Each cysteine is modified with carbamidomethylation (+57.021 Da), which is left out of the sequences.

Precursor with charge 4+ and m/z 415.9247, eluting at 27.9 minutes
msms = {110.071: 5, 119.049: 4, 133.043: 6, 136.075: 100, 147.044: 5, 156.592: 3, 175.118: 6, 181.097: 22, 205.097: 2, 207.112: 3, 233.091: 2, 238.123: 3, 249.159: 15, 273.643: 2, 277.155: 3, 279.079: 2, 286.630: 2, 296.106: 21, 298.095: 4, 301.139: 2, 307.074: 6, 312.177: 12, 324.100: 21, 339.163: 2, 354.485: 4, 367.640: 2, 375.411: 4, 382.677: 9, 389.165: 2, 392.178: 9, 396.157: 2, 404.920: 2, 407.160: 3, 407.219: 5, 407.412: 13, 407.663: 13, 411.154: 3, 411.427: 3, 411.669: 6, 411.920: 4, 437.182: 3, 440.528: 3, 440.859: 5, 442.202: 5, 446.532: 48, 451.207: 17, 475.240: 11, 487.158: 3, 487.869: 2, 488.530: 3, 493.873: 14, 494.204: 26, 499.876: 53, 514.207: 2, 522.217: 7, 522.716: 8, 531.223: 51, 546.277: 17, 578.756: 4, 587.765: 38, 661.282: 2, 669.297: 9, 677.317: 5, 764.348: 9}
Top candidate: YCYICHSMAYHR (confidence 99%)
PTMs: only the fixed ones | Intensity explained: 77% | Observed mass: 1659.670 Da
Fragment matches: 136.075 immonium Y, 499.876 y11+++, 531.223 y8++, 446.532 y10+++, 587.765 y9++, 324.100 b2, 296.106 a2, 451.207 y7++, 546.277 y4, 249.159 int(YI-CO), 312.177 y2, 475.240 y3, 382.677 y6++, 669.297 y10++, 764.348 y6, 392.178 y9+++, 522.716 y8-H2O++ 13C, 522.217 y8-H2O++, 175.118 y1, 133.043 immonium C(cam), 411.669 parent-NH3++++, 677.317 y5, 110.071 immonium H, 442.202 y7-H2O++, 298.095 int(CH), 578.756 y9-H2O++, 411.920 parent-NH3++++ 13C, 354.485 y8+++, 487.158 b3, 437.182 int(CYI), 156.592 y2++, 238.123 y3++, 277.155 int(YI), 301.139 y7+++, 273.643 y4++, 339.163 y5++

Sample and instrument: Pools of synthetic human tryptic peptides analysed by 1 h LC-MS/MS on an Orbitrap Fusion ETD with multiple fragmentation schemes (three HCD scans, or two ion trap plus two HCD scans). Sample details: run type: standard. Which fragmentation method? HCD. Origin: chemical peptide synthesis.